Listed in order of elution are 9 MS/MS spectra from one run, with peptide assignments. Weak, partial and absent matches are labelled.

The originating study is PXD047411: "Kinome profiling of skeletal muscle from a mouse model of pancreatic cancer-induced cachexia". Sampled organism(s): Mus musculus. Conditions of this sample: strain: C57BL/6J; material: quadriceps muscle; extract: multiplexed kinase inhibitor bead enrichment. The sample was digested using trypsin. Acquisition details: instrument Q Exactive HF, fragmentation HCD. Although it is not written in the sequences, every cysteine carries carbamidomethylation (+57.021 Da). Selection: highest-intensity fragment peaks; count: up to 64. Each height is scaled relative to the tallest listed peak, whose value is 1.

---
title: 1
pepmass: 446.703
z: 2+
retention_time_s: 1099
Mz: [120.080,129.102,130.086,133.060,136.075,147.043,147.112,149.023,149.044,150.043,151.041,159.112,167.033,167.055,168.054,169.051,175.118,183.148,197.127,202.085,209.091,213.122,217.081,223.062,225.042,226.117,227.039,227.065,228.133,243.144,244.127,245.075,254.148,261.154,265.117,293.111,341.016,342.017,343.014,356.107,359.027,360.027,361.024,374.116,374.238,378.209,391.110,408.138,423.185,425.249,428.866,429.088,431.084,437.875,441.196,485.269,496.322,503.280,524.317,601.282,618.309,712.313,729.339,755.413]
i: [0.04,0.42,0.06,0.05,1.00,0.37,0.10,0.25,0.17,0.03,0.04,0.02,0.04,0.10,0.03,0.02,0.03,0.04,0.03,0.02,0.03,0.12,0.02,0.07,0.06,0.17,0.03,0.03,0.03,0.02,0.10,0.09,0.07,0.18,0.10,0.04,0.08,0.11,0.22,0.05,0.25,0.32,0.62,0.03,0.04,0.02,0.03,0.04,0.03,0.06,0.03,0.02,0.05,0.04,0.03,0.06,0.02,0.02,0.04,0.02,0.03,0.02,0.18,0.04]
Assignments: 147.112 is y1 | 261.154 is y2 | 374.238 is y3 | 503.280 is y4 | 618.309 is y5 | 729.339 is y6 | 129.102 is y1-H2O | 130.086 is y1-NH3 | 243.144 is y2-H2O | 244.127 is y2-NH3 | 485.269 is y4-H2O | 601.282 is y5-NH3 | 712.313 is y6-NH3 | 356.107 is internal-E(-18.01)DE | 136.075 is Y immonium
Leading candidate: YE(-18.01)DEINK (0.60); YED(-18.01)EINK (0.25)
The peaks do not settle the modification site.

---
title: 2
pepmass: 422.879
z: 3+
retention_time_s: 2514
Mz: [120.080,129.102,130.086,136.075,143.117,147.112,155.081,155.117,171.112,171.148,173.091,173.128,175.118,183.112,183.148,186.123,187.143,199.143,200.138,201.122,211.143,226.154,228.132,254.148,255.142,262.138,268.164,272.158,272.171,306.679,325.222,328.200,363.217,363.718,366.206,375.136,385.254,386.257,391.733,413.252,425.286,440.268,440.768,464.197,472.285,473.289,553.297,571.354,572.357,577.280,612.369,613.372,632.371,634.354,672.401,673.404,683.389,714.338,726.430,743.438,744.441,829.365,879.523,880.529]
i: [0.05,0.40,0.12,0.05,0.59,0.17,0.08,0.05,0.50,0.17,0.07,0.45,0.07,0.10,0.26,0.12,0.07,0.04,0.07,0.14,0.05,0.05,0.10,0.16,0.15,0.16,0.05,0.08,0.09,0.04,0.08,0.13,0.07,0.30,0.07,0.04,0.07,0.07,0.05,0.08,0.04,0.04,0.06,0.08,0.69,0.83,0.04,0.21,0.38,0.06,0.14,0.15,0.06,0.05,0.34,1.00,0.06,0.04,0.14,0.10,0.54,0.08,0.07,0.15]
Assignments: 147.112 is y1 | 262.138 is y2 | 464.197 is y4 | 577.280 is y5 | 714.338 is y6 | 829.365 is y7 | 211.143 is b2 | 553.297 is b5 | 129.102 is y1-H2O | 130.086 is y1-NH3 | 183.148 is a2
Leading candidate: PLNIDHLSDDK (0.90)

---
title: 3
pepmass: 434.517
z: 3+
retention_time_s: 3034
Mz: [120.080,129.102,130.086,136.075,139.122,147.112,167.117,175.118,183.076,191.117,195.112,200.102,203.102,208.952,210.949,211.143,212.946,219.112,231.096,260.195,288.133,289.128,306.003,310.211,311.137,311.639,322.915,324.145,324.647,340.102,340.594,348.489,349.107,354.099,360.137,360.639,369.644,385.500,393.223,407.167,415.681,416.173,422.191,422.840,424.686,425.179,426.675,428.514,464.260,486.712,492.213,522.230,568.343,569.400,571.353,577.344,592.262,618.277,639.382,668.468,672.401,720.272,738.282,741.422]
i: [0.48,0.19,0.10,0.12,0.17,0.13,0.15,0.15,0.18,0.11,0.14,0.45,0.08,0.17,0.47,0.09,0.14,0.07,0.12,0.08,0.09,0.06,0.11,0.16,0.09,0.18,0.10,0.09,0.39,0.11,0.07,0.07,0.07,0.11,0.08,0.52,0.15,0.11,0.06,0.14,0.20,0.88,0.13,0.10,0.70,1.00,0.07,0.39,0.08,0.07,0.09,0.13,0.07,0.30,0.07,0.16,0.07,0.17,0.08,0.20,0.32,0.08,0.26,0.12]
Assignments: 175.118 is y1 | 393.223 is y3 | 464.260 is y4 | 577.344 is y5 | 486.712 is y8^2 | 522.230 is y9^2 | 348.489 is y9^3 | 231.096 is a2 | 428.514 is prec-H2O^3 | 120.080 is F immonium
Leading candidate: EEAENNLAAFR, carrying a calcium ion in place of two protons (+37.947 Da) at an undetermined site (0.40)

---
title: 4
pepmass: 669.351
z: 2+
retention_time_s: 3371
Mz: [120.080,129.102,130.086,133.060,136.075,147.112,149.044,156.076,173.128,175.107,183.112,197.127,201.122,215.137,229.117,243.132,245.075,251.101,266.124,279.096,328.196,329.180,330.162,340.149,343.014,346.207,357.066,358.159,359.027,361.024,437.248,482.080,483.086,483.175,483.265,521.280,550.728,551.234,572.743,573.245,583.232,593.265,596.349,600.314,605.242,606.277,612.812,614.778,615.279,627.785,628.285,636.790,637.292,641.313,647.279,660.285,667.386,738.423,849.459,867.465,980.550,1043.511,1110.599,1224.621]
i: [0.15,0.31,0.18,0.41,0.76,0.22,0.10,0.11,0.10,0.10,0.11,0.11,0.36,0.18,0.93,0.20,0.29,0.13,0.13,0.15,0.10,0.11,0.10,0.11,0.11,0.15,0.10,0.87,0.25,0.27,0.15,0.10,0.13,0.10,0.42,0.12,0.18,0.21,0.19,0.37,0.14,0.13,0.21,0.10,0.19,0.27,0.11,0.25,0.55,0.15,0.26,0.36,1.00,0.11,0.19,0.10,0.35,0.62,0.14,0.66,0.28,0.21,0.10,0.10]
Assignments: none made
Leading candidate: no reliable match

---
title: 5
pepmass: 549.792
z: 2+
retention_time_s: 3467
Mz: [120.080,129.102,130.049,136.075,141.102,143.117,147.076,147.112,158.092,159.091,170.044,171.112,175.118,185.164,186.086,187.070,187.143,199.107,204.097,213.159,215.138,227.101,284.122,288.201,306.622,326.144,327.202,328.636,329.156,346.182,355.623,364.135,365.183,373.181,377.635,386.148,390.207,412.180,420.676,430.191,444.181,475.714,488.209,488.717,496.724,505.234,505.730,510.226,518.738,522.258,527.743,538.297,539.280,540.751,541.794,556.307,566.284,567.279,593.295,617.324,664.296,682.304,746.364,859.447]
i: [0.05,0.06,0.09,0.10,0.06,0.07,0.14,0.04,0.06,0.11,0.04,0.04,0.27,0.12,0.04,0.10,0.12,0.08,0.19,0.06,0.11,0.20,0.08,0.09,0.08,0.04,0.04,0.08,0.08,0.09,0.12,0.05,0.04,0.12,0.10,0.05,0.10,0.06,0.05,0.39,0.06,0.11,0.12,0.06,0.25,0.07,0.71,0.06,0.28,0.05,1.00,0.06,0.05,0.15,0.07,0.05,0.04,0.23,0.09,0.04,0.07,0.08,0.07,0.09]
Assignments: 147.076 is y1 | 204.097 is y2 | 430.191 is y4 | 213.159 is b2 | 327.202 is b3 | 556.307 is b6 | 130.049 is y1-NH3 | 186.086 is y2-H2O | 187.070 is y2-NH3 | 412.180 is y4-H2O | 538.297 is b6-H2O | 539.280 is b6-NH3 | 185.164 is a2
Leading candidate: VLNASAIPEGQ (0.99)

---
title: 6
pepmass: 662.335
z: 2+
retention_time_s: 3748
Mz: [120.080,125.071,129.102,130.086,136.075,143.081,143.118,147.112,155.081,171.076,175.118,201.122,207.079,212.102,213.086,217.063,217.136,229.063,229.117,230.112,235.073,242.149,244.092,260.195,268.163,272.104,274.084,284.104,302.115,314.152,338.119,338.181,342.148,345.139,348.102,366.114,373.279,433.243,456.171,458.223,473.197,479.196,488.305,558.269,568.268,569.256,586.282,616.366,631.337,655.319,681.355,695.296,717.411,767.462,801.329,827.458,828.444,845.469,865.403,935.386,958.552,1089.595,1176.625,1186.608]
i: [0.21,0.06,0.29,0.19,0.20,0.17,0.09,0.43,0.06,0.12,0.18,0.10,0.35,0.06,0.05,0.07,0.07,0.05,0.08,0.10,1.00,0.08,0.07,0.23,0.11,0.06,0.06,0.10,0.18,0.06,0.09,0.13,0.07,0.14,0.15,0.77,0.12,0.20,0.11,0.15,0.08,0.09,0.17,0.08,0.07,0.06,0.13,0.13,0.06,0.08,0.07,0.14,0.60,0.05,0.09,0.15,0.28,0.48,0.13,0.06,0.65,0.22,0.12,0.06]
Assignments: 147.112 is y1 | 260.195 is y2 | 373.279 is y3 | 488.305 is y4 | 616.366 is y5 | 717.411 is y6 | 845.469 is y7 | 958.552 is y8 | 1089.595 is y9 | 1176.625 is y10 | 235.073 is b2 | 366.114 is b3 | 479.196 is b4 | 129.102 is y1-H2O | 130.086 is y1-NH3 | 827.458 is y7-H2O | 828.444 is y7-NH3 | 171.076 is b2-CH4SO | 217.063 is b2-H2O | 302.115 is b3-CH4SO | 348.102 is b3-H2O | 207.079 is a2 | 338.119 is a3 | 201.122 is internal-DI-CO | 212.102 is internal-QT-H2O | 229.117 is internal-DI | 230.112 is internal-QT | 242.149 is internal-LQ | 244.092 is internal-QD | 345.139 is internal-TQD | 458.223 is internal-TQDI | 473.197 is internal-QTQD
Leading candidate: M(+15.99)SMLQTQDIIK (0.99)

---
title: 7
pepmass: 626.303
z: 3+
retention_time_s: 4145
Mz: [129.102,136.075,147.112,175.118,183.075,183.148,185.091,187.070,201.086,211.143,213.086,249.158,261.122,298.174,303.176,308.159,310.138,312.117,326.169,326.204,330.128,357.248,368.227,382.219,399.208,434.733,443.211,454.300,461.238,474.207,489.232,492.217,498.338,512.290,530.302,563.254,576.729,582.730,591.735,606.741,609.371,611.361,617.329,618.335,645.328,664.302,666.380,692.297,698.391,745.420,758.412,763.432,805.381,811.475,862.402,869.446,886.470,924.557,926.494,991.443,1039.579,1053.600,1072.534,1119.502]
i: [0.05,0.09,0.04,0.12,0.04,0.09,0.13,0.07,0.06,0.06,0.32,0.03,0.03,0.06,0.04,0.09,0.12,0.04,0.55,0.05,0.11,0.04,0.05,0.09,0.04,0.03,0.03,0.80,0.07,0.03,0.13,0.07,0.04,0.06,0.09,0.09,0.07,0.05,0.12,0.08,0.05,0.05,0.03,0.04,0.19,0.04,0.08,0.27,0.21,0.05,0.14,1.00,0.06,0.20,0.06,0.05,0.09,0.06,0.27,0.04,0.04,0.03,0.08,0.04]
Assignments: 175.118 is y1 | 303.176 is y2 | 530.302 is y4 | 645.328 is y5 | 758.412 is y6 | 886.470 is y7 | 1072.534 is y9 | 492.217 is b5 | 563.254 is b6 | 692.297 is b7 | 805.381 is b8 | 862.402 is b9 | 991.443 is b10 | 1119.502 is b11 | 512.290 is y4-H2O | 869.446 is y7-NH3 | 434.733 is y7-H2O^2 | 474.207 is b5-H2O | 664.302 is a7
Leading candidate: HAD(-18.01)SVAELGEQIDNLQR (0.65); HADS(-18.01)VAELGEQIDNLQR (0.20)
The peaks do not settle the modification site.

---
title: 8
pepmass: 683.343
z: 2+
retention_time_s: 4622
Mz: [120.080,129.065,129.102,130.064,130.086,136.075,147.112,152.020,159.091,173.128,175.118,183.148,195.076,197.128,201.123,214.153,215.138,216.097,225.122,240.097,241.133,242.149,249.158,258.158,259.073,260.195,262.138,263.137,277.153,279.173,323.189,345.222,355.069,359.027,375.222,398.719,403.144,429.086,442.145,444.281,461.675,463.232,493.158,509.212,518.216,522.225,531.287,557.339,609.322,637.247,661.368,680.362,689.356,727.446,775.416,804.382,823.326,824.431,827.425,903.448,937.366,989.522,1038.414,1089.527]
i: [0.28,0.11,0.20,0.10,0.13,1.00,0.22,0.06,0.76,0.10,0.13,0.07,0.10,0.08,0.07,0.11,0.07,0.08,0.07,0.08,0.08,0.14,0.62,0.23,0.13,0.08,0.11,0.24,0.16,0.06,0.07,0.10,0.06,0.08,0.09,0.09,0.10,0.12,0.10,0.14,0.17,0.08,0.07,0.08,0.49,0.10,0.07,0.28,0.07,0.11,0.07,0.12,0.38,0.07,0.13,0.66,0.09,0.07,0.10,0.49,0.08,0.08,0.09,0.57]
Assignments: 175.118 is y1 | 345.222 is y3 | 531.287 is y5 | 689.356 is y7 | 804.382 is y8 | 903.448 is y9 | 1089.527 is y10 | 277.153 is b2 | 463.232 is b3 | 249.158 is a2 | 216.097 is internal-GTG | 136.075 is Y immonium | 159.091 is W immonium
Leading candidate: YIWVDGTGEGLR (0.99)

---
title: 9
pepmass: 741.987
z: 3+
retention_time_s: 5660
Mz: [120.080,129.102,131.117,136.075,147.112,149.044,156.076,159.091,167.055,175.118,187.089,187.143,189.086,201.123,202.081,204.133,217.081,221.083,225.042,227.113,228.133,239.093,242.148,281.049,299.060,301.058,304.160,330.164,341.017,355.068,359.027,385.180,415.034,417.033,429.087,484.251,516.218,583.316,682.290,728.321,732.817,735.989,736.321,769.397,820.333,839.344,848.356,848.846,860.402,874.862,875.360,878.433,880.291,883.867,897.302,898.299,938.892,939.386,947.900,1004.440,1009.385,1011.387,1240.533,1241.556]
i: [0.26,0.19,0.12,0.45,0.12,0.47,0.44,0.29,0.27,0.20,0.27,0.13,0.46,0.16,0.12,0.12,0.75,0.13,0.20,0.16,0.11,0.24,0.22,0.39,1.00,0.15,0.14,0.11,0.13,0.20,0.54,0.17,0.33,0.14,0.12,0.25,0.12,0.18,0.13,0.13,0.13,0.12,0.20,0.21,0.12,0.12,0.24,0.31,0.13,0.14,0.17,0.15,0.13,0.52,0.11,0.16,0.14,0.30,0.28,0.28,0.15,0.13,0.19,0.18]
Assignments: 147.112 is y1 | 204.133 is y2 | 728.321 is y6 | 848.356 is y15^2 | 883.867 is y16^2 | 947.900 is y17^2 | 1004.440 is y18^2 | 217.081 is b2 | 330.164 is b3 | 129.102 is y1-H2O | 839.344 is y15-H2O^2 | 874.862 is y16-H2O^2 | 875.360 is y16-NH3^2 | 938.892 is y17-H2O^2 | 939.386 is y17-NH3^2 | 189.086 is a2 | 735.989 is prec-H2O^3 | 736.321 is prec-NH3^3
Leading candidate: SELQASLEEAEASLEHEEGK and a calcium ion in place of two protons (+37.947 Da), position not fixed by the fragments (0.40)